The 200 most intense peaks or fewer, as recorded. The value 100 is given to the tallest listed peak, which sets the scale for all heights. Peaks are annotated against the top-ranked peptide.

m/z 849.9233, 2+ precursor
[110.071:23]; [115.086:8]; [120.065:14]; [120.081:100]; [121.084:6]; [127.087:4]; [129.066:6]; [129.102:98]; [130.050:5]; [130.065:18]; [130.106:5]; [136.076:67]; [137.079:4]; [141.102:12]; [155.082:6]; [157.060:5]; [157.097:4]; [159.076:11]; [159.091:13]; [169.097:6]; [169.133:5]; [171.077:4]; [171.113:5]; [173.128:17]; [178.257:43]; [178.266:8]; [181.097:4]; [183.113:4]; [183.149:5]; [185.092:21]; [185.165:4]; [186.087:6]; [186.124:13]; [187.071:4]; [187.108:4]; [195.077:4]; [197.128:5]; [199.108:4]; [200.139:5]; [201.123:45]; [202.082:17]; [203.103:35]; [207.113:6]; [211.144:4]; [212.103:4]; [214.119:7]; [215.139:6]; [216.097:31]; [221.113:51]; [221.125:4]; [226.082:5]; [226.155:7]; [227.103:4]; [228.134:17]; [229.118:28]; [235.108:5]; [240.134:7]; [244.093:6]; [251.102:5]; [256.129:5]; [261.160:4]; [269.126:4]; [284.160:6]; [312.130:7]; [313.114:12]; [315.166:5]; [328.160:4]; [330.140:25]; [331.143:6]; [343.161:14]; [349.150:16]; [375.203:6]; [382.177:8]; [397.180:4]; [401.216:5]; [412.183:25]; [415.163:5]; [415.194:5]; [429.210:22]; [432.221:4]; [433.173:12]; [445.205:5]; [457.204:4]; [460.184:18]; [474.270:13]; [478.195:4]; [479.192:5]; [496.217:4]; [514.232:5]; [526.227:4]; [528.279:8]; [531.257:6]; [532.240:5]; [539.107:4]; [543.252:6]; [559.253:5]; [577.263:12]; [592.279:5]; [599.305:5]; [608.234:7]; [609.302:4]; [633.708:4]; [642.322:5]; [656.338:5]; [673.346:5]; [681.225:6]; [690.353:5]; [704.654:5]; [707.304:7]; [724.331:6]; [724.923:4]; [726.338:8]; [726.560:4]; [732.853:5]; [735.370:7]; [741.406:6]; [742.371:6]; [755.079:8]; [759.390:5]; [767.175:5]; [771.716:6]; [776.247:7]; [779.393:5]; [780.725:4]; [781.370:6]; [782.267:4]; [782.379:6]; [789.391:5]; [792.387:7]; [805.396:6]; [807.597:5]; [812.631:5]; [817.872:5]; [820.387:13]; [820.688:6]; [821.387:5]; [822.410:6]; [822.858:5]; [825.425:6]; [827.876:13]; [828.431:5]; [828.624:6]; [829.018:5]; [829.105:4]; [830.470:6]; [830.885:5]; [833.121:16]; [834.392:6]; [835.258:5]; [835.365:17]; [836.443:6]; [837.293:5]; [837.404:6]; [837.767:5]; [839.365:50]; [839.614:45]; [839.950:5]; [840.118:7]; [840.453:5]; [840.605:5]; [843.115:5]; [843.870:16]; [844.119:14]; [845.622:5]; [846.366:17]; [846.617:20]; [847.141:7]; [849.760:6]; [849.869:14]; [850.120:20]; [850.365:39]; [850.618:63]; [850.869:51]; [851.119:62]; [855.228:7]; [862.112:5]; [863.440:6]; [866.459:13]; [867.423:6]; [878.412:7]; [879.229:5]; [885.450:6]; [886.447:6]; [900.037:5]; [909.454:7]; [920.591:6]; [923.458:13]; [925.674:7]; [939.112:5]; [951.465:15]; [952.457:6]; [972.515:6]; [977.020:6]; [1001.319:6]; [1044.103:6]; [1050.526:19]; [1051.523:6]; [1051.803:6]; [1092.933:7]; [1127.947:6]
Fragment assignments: 120.065 (y1); 120.081 (imm(F)); 121.084 (imm(F) iso1); 201.123 (a2); 203.103 (y2-H2O); 221.113 (y2); 229.118 (b2); 312.130 (int. NSQ-H2O); 315.166 (a3); 328.160 (int. NVN); 330.140 (int. NSQ); 331.143 (int. NSF-H2O); 343.161 (b3); 349.150 (int. NSF); 375.203 (int. FLN); 382.177 (int. SFF); 412.183 (b4-H2O); 415.194 (int. NVNS); 429.210 (int. VNSQ); 474.270 (int. FLNV); 478.195 (int. ENSF); 496.217 (int. NSFF); 559.253 (b5-H2O); 577.263 (b5); 707.304 (b6-NH3); 724.331 (b6); 820.387 (b7-NH3); 821.387 (b7-NH3 iso1); 923.458 (a8); 951.465 (b8); 1050.526 (b9); 1051.523 (b9 iso1)
Candidates:
- VENSFFLNVNSQVTT (prob. 99%)
Modifications: none
Formula: C75H115N19O26
Error: +3.5 ppm
Intensity explained: 25%
From protein: Palmitoyl-protein thioesterase 1 (PPT1, P50897)
Position in protein: 80-94
Species: Homo sapiens
Order not fixed by the main ion series: V1-E2, S4-F5, L7-N8, N10-V13

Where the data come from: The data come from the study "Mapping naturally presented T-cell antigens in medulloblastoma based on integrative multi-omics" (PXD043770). Taxonomy: Homo sapiens. The samples were not digested with a protease. Fragment spectra were generated by HCD and measured on Orbitrap Fusion Lumos.